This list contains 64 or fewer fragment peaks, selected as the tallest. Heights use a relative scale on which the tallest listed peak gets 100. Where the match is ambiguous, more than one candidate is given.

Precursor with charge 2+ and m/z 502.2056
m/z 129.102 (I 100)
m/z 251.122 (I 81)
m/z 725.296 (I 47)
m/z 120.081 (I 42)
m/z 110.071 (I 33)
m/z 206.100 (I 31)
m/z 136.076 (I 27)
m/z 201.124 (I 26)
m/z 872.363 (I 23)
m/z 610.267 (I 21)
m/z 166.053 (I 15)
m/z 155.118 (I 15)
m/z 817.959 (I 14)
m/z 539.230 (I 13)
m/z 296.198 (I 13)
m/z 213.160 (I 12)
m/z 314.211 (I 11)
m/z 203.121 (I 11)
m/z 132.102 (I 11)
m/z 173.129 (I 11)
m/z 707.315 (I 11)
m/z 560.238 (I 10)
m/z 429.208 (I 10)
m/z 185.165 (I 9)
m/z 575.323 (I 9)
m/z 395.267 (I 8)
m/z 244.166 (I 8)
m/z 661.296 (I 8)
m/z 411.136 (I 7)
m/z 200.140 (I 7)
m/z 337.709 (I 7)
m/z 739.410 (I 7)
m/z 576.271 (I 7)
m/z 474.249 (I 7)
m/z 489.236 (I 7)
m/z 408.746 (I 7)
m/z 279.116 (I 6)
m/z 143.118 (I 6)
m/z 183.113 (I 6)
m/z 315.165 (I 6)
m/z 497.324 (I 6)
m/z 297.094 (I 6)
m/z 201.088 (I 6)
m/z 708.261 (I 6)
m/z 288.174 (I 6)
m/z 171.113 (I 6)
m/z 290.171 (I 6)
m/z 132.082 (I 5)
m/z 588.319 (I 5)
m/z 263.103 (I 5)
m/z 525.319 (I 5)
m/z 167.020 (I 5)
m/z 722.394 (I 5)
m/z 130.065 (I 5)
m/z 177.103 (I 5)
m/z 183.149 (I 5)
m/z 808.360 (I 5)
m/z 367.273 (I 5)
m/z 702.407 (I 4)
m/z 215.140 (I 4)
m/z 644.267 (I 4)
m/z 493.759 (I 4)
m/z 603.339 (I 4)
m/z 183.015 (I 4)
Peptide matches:
1. MFDAKNMM(ox) (confidence 98%)
Elemental formula: C41H66N10O13S3 | Explained intensity: 37% | Backbone bonds with an ion: 7 of 7 | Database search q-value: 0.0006 | Order not shown by the fragments: none
Peak identities: 120.081 imm F, 166.053 y_1, 251.122 a_2, 279.116 b_2, 297.094 y_2, 315.165 internal DAK, 411.136 y_3, 429.208 internal DAKN, 539.230 y_4, 610.267 y_5, 661.296 y_6-CH4SO, 707.315 b_6, 708.261 y_6-NH3, 725.296 y_6, 808.360 y_7-CH4SO, 872.363 y_7

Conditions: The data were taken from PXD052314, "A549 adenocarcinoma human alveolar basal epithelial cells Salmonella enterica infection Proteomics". Species listed for the study: Escherichia coli and Homo sapiens. Sample details: strain: A549; material: cells. The peptides under study were measured in the absence of a protease digestion step. Fragment spectra were generated by HCD and measured on Orbitrap Exploris 480.